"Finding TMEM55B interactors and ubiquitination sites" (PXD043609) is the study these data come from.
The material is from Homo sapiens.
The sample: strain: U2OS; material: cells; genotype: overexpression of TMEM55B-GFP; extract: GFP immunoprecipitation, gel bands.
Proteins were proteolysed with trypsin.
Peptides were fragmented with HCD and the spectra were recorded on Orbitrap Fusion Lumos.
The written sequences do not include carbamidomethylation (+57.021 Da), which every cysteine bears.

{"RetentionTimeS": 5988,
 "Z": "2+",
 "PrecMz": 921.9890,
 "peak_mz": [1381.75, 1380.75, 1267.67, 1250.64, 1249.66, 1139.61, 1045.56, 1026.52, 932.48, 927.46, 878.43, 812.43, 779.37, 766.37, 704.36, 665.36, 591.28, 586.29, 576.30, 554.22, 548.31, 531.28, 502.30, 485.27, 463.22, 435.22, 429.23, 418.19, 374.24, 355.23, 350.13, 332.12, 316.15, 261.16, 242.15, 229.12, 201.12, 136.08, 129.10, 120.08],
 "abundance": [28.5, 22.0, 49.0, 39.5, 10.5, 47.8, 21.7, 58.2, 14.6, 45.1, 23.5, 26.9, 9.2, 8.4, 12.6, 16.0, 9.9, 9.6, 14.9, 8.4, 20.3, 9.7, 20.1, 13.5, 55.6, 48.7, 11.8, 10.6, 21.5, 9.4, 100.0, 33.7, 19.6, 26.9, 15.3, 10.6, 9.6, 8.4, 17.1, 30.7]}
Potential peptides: {"FSDLIQLVDFYQLNK": "99%"}
Modifications: none | Elemental formula: C87H131N19O25 | Calculated monoisotopic mass: 1841.9564 Da | Precursor mass error: +3.8 ppm | Matched intensity: 88% | Cleavages seen: 11 of 14 | Neutral mass: 1841.963 Da
Annotated peaks: y2 (261.16), y3 (374.24), y4 (502.30), y5 (665.36), y6 (812.43), y7 (927.46), y8 (1026.52), y9 (1139.61), y10 (1267.67), y11 (1380.75), b3 (350.13), b4 (463.22), b5 (576.30), b6 (704.36), y1-H2O (129.10), y4-NH3 (485.27), y10-H2O (1249.66), y10-NH3 (1250.64), b3-H2O (332.12), a4 (435.22), a5 (548.31), int(DL-CO) (201.12), int(DL) (229.12), int(IQ) (242.15), int(SDL) (316.15), int(LIQ) (355.23), int(SDLI) (429.23), int(DFYQ) (554.22), imm. F (120.08), imm. Y (136.08), y11 isotope (1381.75)